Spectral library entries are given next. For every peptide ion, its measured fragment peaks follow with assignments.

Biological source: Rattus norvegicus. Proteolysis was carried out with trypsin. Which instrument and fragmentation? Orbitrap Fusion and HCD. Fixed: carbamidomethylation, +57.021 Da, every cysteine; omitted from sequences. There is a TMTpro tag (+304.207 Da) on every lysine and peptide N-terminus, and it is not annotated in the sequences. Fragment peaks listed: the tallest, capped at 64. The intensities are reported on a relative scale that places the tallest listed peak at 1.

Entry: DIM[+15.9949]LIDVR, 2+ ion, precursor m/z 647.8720
  m/z 136.08 I 0.02
  m/z 142.10 I 0.04
  m/z 157.11 I 0.01 "y_1-H2O"
  m/z 158.09 I 0.04 "y_1-NH3"
  m/z 175.12 I 0.21 "y_1"
  m/z 187.11 I 0.01
  m/z 215.14 I 0.02
  m/z 230.17 I 0.03
  m/z 239.15 I 0.02
  m/z 256.18 I 0.01 "y_2-H2O"
  m/z 257.16 I 0.07 "y_2-NH3"
  m/z 274.19 I 1.00 "y_2"
  m/z 305.21 I 0.02 "whole tag"
  m/z 348.26 I 0.01
  m/z 372.19 I 0.01 "y_3-NH3"
  m/z 389.21 I 0.01 "y_3"
  m/z 392.25 I 0.02 "a_1"
  m/z 420.24 I 0.20 "b_1"
  m/z 505.33 I 0.07 "a_2"
  m/z 533.33 I 0.10 "b_2"
  m/z 556.31 I 0.02
  m/z 615.38 I 0.01 "y_5"
  m/z 615.87 I 0.05 "prec-CH4SO++"
  m/z 616.36 I 0.07 "b_3-CH4SO"
  m/z 628.34 I 0.01
  m/z 680.36 I 0.03 "b_3"
  m/z 696.39 I 0.02
  m/z 698.42 I 0.01 "y_6-CH4SO"
  m/z 701.45 I 0.01
  m/z 729.45 I 0.05 "b_4-CH4SO"
  m/z 793.44 I 0.02 "b_4"
  m/z 811.50 I 0.09 "y_7-CH4SO"
  m/z 842.53 I 0.01 "b_5-CH4SO"
  m/z 957.56 I 0.08 "b_6-CH4SO"
  m/z 1069.60 I 0.02
  m/z 1070.60 I 0.05
  m/z 1073.61 I 0.03
  m/z 1074.61 I 0.05
Confidence in the match: 99%

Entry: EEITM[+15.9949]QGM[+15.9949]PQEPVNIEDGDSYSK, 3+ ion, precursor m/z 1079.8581
  m/z 167.08 I 0.07
  m/z 169.13 I 0.19 "internal PV-CO"
  m/z 195.08 I 0.07
  m/z 197.13 I 0.17 "internal PV"
  m/z 198.12 I 0.12 "internal PQ-CO"
  m/z 200.14 I 0.13 "internal NI-CO"
  m/z 209.09 I 0.08
  m/z 226.12 I 0.60 "internal PQ"
  m/z 228.13 I 0.07 "internal NI"
  m/z 230.17 I 0.15
  m/z 233.18 I 0.09
  m/z 258.11 I 0.09 "internal QE"
  m/z 305.21 I 0.19 "whole tag"
  m/z 311.17 I 0.40 "internal PVN"
  m/z 327.17 I 0.10
  m/z 338.13 I 0.13 "internal SYS"
  m/z 355.16 I 0.57 "internal PQE"
  m/z 388.29 I 0.10
  m/z 396.26 I 0.09
  m/z 404.22 I 0.15
  m/z 406.26 I 0.08 "a_1"
  m/z 424.25 I 0.12 "internal PVNI"
  m/z 430.25 I 0.08
  m/z 434.26 I 0.46 "b_1"
  m/z 451.32 I 0.49 "y_1"
  m/z 503.28 I 0.16
  m/z 505.29 I 0.11
  m/z 509.28 I 0.10
  m/z 514.27 I 0.28
  m/z 514.76 I 0.08
  m/z 523.28 I 0.73
  m/z 535.30 I 0.11 "a_2"
  m/z 538.35 I 0.66 "y_2"
  m/z 563.30 I 1.00 "b_2"
  m/z 587.79 I 0.08
  m/z 592.33 I 0.18
  m/z 596.79 I 0.09
  m/z 648.39 I 0.19 "a_3"
  m/z 676.38 I 1.00 "b_3"
  m/z 677.35 I 0.07
  m/z 677.86 I 0.09
  m/z 701.42 I 0.25 "y_3"
  m/z 709.35 I 0.07
  m/z 712.43 I 0.08
  m/z 759.42 I 0.16 "b_4-H2O"
  m/z 773.87 I 0.09
  m/z 776.45 I 0.12
  m/z 777.43 I 0.24 "b_4"
  m/z 788.45 I 0.53 "y_4"
  m/z 794.46 I 0.60
  m/z 877.49 I 0.08
  m/z 903.47 I 0.09 "y_5"
  m/z 960.50 I 0.35 "y_6"
  m/z 1000.56 I 0.21
  m/z 1005.55 I 0.12
  m/z 1027.54 I 0.09
  m/z 1045.55 I 0.40 "b_7-CH4SO"
  m/z 1075.52 I 0.20 "y_7"
  m/z 1128.58 I 0.09
  m/z 1186.55 I 0.08 "y_8-H2O"
  m/z 1192.58 I 0.08 "b_8-CH4SO"
  m/z 1204.56 I 0.20 "y_8"
  m/z 1317.65 I 0.10 "y_9"
  m/z 1627.81 I 0.11 "y_12"
Confidence in the match: 90%

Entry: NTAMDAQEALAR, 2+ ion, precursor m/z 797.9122
  m/z 157.13 I 0.04 "internal AL-CO"
  m/z 158.09 I 0.11 "y_1-NH3"
  m/z 175.12 I 0.44 "y_1"
  m/z 185.13 I 0.04 "internal AL"
  m/z 200.10 I 0.07 "internal AQ"
  m/z 201.09 I 0.03 "internal EA"
  m/z 229.13 I 0.13 "y_2-NH3"
  m/z 230.17 I 0.12
  m/z 232.18 I 0.04
  m/z 233.18 I 0.04
  m/z 241.08 I 0.04
  m/z 246.16 I 0.04 "y_2"
  m/z 247.07 I 0.09 "internal MD"
  m/z 248.19 I 0.03
  m/z 258.11 I 0.05 "internal QE"
  m/z 305.21 I 0.13 "whole tag"
  m/z 312.12 I 0.05
  m/z 318.11 I 0.04 "internal AMD"
  m/z 322.24 I 0.06
  m/z 329.15 I 0.08 "internal AQE"
  m/z 342.21 I 0.05 "y_3-NH3"
  m/z 388.29 I 0.04
  m/z 391.26 I 0.11 "a_1"
  m/z 400.18 I 0.04 "internal AQEA"
  m/z 413.25 I 0.03 "y_4-NH3"
  m/z 419.16 I 0.03 "internal TAMD"
  m/z 419.26 I 0.22 "b_1"
  m/z 419.71 I 0.04
  m/z 420.24 I 0.04
  m/z 430.28 I 0.41 "y_4"
  m/z 451.32 I 0.04
  m/z 492.31 I 0.05 "a_2"
  m/z 520.31 I 0.13 "b_2"
  m/z 547.32 I 0.04
  m/z 559.32 I 0.04 "y_5"
  m/z 583.78 I 0.04
  m/z 591.34 I 0.22 "b_3"
  m/z 722.38 I 0.11 "b_4"
  m/z 749.43 I 0.03
  m/z 758.42 I 0.77 "y_7"
  m/z 759.42 I 1.00
  m/z 837.41 I 0.19 "b_5"
  m/z 873.44 I 0.03 "y_8"
  m/z 874.45 I 0.06
  m/z 908.45 I 0.09 "b_6"
  m/z 926.48 I 0.04
  m/z 1004.48 I 0.04 "y_9"
  m/z 1037.51 I 0.06
  m/z 1075.51 I 0.03 "y_10"
  m/z 1076.52 I 0.07
  m/z 1166.55 I 0.05
  m/z 1177.57 I 0.10
  m/z 1363.64 I 0.04
  m/z 1366.66 I 0.03
  m/z 1417.66 I 0.08
  m/z 1418.66 I 0.10
  m/z 1420.67 I 0.06
  m/z 1422.68 I 0.10
  m/z 1423.68 I 0.11
  m/z 1434.68 I 0.33
  m/z 1435.68 I 0.43
  m/z 1438.69 I 0.18
  m/z 1439.70 I 0.28
  m/z 1440.70 I 0.39
Confidence in the match: 99%

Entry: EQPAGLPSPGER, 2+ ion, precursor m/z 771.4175
  m/z 155.08 I 0.11 "internal PG"
  m/z 158.09 I 0.14 "y_1-NH3"
  m/z 175.12 I 0.56 "y_1"
  m/z 213.03 I 0.14
  m/z 213.03 I 0.43
  m/z 226.12 I 0.14 "internal QP"
  m/z 230.17 I 0.37
  m/z 232.18 I 0.09
  m/z 233.18 I 0.18
  m/z 248.19 I 0.10
  m/z 284.12 I 0.22 "internal PGE"
  m/z 301.15 I 0.11
  m/z 305.21 I 0.41 "whole tag"
  m/z 311.21 I 0.07
  m/z 322.24 I 0.07
  m/z 323.22 I 0.07
  m/z 337.15 I 0.10
  m/z 339.20 I 0.16 "internal PAGL"
  m/z 348.26 I 0.06
  m/z 398.20 I 0.32 "y_8-NH3++"
  m/z 404.28 I 0.07
  m/z 406.26 I 0.25 "a_1"
  m/z 422.24 I 0.06
  m/z 424.18 I 0.07
  m/z 433.27 I 0.08
  m/z 434.26 I 1.00 "b_1"
  m/z 440.28 I 0.16
  m/z 441.21 I 0.58 "y_4-NH3"
  m/z 450.23 I 0.07
  m/z 451.28 I 0.14
  m/z 451.32 I 0.13
  m/z 458.24 I 0.44 "y_4"
  m/z 468.21 I 0.08 "internal PSPGE"
  m/z 468.28 I 0.21
  m/z 489.27 I 0.08
  m/z 534.32 I 0.19 "a_2"
  m/z 562.32 I 0.62 "b_2"
  m/z 568.29 I 0.13
  m/z 582.29 I 0.14
  m/z 583.30 I 0.41
  m/z 625.29 I 0.17 "y_6-NH3"
  m/z 642.32 I 0.52 "y_6"
  m/z 654.34 I 0.12
  m/z 672.35 I 0.08
  m/z 730.40 I 0.10 "b_4"
  m/z 755.40 I 0.09 "y_7"
  m/z 787.43 I 0.34 "b_5"
  m/z 812.43 I 0.18 "y_8"
  m/z 872.52 I 0.17 "a_6"
  m/z 883.46 I 0.10 "y_9"
  m/z 900.51 I 0.23 "b_6"
  m/z 980.52 I 0.70 "y_10"
  m/z 1091.55 I 0.22 "y_11-NH3"
  m/z 1108.57 I 0.28 "y_11"
  m/z 1312.66 I 0.08
  m/z 1363.66 I 0.19
  m/z 1364.66 I 0.20
  m/z 1367.67 I 0.09
  m/z 1369.68 I 0.22
  m/z 1380.69 I 0.35
  m/z 1381.69 I 0.73
  m/z 1384.70 I 0.41
  m/z 1386.70 I 0.62
  m/z 1387.71 I 0.70
Confidence in the match: 99%